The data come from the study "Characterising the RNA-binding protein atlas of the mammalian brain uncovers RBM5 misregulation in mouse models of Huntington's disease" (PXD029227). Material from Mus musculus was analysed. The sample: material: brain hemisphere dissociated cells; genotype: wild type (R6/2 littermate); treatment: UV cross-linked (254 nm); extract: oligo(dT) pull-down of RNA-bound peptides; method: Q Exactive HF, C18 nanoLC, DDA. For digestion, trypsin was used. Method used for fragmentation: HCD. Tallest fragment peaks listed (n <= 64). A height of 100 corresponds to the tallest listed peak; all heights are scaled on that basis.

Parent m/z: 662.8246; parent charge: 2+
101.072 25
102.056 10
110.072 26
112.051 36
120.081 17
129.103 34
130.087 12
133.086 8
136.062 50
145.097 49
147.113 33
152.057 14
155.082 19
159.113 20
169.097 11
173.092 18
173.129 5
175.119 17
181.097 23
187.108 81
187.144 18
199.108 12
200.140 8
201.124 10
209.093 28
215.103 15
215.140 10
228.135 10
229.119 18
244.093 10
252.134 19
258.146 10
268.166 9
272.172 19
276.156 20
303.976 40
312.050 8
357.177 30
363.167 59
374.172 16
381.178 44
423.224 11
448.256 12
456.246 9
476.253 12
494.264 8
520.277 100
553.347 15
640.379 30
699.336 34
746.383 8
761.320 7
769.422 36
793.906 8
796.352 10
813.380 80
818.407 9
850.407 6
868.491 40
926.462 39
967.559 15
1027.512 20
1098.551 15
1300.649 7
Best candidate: unknown